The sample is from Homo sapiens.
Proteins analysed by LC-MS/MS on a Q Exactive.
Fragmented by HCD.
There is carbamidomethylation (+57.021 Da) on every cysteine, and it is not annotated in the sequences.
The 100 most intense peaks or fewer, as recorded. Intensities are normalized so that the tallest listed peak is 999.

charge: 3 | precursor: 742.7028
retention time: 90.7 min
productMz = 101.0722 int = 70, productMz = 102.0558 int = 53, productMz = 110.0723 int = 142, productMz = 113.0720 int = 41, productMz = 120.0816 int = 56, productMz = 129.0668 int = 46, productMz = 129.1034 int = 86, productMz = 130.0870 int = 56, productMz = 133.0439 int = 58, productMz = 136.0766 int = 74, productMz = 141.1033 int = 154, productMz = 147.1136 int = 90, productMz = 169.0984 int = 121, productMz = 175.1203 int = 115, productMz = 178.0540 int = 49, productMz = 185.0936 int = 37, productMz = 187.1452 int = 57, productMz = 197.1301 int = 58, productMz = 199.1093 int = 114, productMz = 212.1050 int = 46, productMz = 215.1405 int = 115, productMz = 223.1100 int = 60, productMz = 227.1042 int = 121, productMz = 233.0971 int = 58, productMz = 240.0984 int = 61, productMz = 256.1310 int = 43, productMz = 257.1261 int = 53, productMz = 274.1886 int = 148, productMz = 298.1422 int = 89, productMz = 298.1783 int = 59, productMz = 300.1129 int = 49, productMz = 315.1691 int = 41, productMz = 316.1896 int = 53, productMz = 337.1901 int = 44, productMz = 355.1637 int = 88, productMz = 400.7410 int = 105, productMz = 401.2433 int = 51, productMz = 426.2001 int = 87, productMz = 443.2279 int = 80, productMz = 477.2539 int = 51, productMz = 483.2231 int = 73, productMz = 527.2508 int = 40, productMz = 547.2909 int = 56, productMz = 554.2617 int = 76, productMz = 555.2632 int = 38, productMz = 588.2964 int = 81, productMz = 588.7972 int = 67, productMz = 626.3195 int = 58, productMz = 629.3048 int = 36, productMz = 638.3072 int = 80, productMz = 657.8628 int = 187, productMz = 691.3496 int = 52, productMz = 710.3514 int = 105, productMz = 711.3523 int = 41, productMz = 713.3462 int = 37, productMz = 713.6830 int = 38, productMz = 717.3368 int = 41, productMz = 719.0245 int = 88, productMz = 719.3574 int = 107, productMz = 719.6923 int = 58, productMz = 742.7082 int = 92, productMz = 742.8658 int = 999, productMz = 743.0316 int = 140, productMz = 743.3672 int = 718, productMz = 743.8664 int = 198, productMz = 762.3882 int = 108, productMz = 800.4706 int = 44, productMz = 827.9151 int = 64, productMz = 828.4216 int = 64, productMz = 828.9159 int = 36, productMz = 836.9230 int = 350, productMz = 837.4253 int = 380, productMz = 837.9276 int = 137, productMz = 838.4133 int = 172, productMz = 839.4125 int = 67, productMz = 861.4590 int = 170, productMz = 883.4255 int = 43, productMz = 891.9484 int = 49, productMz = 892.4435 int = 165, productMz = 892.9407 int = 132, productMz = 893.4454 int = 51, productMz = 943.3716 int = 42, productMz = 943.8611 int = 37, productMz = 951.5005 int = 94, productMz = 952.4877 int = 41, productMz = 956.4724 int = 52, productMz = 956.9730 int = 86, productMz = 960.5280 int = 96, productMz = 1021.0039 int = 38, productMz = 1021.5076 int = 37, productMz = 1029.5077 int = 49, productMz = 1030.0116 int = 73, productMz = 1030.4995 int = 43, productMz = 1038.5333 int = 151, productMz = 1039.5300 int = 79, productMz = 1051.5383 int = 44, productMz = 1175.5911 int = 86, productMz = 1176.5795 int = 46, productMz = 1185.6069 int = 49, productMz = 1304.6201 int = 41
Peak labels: 837.4253 -> y(15)++ isotope; 836.9230 -> y(15)++; 838.4133 -> y(7); 892.4435 -> y(16)-NH3++; 141.1033 -> a(2); 1038.5333 -> y(9); 274.1886 -> y(2); 110.0723 -> immonium H; 837.9276 -> y(15)++ 2nd isotope; 892.9407 -> y(16)-NH3++ isotope; 227.1042 -> int(PE); 169.0984 -> b(2); 175.1203 -> y(1); 199.1093 -> int(PE-CO); 719.3574 -> y(19)+++ isotope; 710.3514 -> y(6); 951.5005 -> y(8); 742.7082 -> prec+++; 298.1422 -> b(3); 719.0245 -> y(19)+++; 355.1637 -> int(PEQ); 426.2001 -> b(4); 1175.5911 -> y(10); 956.9730 -> y(17)-NH3++ isotope; 588.2964 -> y(10)++; 638.3072 -> b(12)++; 443.2279 -> y(4)-NH3; 1039.5300 -> y(9) isotope; 554.2617 -> b(5); 136.0766 -> immonium Y; 483.2231 -> int(PEQQ); 1030.0116 -> y(18)++ isotope; 101.0722 -> immonium Q; 588.7972 -> y(10)++ isotope; 839.4125 -> y(7) isotope; 827.9151 -> y(15)-H2O++; 828.4216 -> y(15)-H2O++ isotope; 719.6923 -> y(19)+++ 2nd isotope; 547.2909 -> y(5); 102.0558 -> immonium E; 257.1261 -> int(QQ); 956.4724 -> y(17)-NH3++; 893.4454 -> y(16)-NH3++ 2nd isotope; 1029.5077 -> y(18)++; 891.9484 -> y(16)-H2O++; 256.1310 -> int(PSA); 1304.6201 -> y(11); 711.3523 -> y(6) isotope; 1021.0039 -> y(18)-NH3++; 555.2632 -> b(5) isotope; 1021.5076 -> y(18)-NH3++ isotope; 185.0936 -> int(PS); 828.9159 -> y(15)-H2O++ 2nd isotope; 629.3048 -> b(12)-H2O++
Top hit: APEQQPSALEHSIQYSGEVR (firm)
PTMs: none; Formula: C95H148N28O34; Monoisotopic mass: 2225.0713 Da; Precursor error: +6.9 ppm; Cleavages seen: 14 of 19; Protein's organism: Homo sapiens; Residues whose order the peaks leave open: P6-L9, S16-E18